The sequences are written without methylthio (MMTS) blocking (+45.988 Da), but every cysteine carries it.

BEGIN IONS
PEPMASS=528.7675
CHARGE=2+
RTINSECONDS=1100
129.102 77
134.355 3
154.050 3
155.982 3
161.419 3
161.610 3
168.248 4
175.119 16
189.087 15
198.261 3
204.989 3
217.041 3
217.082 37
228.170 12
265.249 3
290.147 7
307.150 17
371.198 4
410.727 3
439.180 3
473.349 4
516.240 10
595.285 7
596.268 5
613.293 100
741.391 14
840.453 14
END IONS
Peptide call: SEVKPPEDR [confident, 99%]
Mods: none
Matched intensity: 69%
Bond coverage: 6 of 8
Matched peaks: 175.12 [y(1)]; 290.15 [y(2)]; 516.24 [y(4)]; 613.29 [y(5)]; 307.15 [y(5)^2]; 741.39 [y(6)]; 371.20 [y(6)^2]; 840.45 [y(7)]; 217.08 [b(2)]; 595.29 [y(5)-H2O]; 596.27 [y(5)-NH3]; 189.09 [a(2)]; 228.17 [internal VK]; 439.18 [internal PPED]

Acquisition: Organism(s): Marchantia polymorpha. Enzyme used for proteolysis: trypsin. The instrument in this experiment was Orbitrap Exploris 480; ions were fragmented by HCD.